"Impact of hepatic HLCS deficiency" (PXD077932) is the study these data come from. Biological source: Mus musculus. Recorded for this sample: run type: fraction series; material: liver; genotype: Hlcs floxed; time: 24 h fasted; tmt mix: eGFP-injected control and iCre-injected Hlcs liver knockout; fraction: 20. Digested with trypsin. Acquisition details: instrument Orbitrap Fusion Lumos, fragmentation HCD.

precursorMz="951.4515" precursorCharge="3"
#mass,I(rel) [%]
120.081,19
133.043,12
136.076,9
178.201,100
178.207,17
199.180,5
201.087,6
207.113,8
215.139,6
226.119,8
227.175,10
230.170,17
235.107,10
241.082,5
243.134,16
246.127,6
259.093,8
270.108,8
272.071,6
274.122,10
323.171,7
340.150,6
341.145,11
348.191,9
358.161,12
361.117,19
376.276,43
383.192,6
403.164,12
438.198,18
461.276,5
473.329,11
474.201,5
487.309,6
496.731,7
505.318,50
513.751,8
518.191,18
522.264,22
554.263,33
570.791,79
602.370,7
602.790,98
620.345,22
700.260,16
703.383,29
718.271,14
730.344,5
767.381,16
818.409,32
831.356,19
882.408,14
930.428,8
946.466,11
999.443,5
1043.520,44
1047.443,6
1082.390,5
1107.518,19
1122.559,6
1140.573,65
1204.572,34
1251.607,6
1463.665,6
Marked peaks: y1 +K[+229.1629] (376.276); y2 +E (505.318); y3 +D (620.345); y4 +M[+15.9949] (767.381); y5 +D (882.408); y7 +PQ (1107.518); y7++ (554.263); y8 +P (1204.572); y8++ (602.790); b2 +AE (201.087); b3 +C[+57.0215] (361.117); b4 +L (474.201); b6 +ED (718.271); b7 +L (831.356); b8 +V (930.428); y2-H2O (487.309); y4-CH4SO (703.383); y5-CH4SO (818.409); y6-CH4SO (946.466); y6-H2O++ (496.731); y7-CH4SO (1043.520); y7-CH4SO++ (522.264); y8-CH4SO (1140.573); y8-CH4SO++ (570.791); b6-H2O (700.260); b9-H2O (999.443); PPQ internal (323.171); LED-H2O internal (340.150); PQD internal (341.145); SFI internal (348.191); LED internal (358.161); EC[+57.0215]L internal (403.164); PPQD internal (438.198); SFII internal (461.276); C[+57.0215]LED internal (518.191); imm(F) (120.081); imm(C(cam)) (133.043); whole tag (230.170)
Interpretation: AEC[+57.0215]LEDLVSFIIEEPPQDM[+15.9949]DEK[+229.1629] (confident, 99%)
Modified residues: carbamidomethylation on C3, oxidation on M19 and a TMT 6/10/11-plex tag on K22
Chemical formula: C120[13C]4H195N26[15N]O45S2
Mass error: -0.7 ppm
Share of listed intensity explained: 74%
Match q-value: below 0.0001
Protein: Serine/threonine-protein phosphatase 6 regulatory subunit 3 (Ppp6r3, Q922D4)
Protein's organism: Mus musculus
Neutral mass: 2851.333 Da